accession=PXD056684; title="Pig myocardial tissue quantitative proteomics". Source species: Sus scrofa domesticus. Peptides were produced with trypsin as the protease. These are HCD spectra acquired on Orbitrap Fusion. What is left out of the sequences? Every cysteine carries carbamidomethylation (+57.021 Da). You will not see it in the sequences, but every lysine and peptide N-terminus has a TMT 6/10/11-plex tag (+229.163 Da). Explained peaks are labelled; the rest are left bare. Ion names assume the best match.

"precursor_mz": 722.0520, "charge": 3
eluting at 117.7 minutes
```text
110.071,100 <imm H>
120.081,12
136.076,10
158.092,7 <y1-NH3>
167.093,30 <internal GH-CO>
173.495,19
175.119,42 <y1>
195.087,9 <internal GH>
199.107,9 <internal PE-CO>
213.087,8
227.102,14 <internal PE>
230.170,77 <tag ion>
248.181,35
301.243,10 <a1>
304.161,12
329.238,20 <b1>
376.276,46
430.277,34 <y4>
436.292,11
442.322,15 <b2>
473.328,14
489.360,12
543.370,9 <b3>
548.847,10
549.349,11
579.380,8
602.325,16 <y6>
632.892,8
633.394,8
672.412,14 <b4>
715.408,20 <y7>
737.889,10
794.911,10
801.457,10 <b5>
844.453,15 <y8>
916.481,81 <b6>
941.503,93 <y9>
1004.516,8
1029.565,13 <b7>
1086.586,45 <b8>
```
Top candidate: VLTEEDIGHPEIGDAIAR, 0.99
Formula: C91[13C]4H155N24[15N]O32
Calculated mass: 2163.1375 Da
Precursor error: -1.5 ppm
Explained intensity: 73%
Backbone bonds with an ion: 14 of 17
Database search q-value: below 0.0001
Stretches of unproven order: G13-D14, A15-A17